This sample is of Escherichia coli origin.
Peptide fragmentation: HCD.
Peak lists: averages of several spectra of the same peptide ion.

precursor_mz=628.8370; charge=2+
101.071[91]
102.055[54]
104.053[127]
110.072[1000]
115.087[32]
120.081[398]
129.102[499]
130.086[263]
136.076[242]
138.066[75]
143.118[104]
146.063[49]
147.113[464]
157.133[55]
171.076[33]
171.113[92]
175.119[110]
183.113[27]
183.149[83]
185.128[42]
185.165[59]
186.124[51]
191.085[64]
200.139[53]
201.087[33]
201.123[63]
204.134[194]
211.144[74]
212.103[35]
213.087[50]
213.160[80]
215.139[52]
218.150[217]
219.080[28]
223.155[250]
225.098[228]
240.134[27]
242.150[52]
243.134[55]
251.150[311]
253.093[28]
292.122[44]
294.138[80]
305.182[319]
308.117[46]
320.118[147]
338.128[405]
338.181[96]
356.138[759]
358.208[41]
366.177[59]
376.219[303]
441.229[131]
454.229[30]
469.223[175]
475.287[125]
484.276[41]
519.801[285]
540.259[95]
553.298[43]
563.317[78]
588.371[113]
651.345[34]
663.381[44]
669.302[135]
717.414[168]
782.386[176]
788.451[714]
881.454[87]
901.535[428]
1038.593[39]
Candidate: MSHLAELVASAK (prob. 99%)
Modifications: none
Elemental formula: C54H93N15O17S
Source protein: Phenylalanine--tRNA ligase alpha subunit (pheS, P08312)
Residues: 1-12
Taxon: Escherichia coli
Order taken from the database: none
Fragment matches: 110.072 imm. H | 356.138 b3 | 788.451 y8 | 129.102 y1-H2O | 147.113 y1 | 901.535 y9 | 338.128 b3-H2O | 305.182 y3 | 251.150 int. HL | 376.219 y4 | 519.801 y10²⁺ | 130.086 y1-NH3 | 223.155 int. HL-CO | 225.098 int. SH | 218.150 y2 | 782.386 b7 | 469.223 b4 | 717.414 y7 | 669.302 b6 | 441.229 b8²⁺ | 104.053 imm. M | 475.287 y5 | 588.371 y6 | 143.118 int. VA-CO | 338.181 int. SHL | 540.259 b5 | 171.113 int. VA | 881.454 b8 | 213.160 int. LV | 563.317 y11²⁺ | 191.085 a2 | 201.123 y2-NH3 | 185.165 int. LV-CO | 157.133 int. LA-CO | 243.134 int. EL | 102.055 imm. E | 200.139 y2-H2O | 215.139 int. EL-CO | 185.128 int. LA | 358.208 y4-H2O | 1038.593 y10 | 201.087 int. AE | 219.080 b2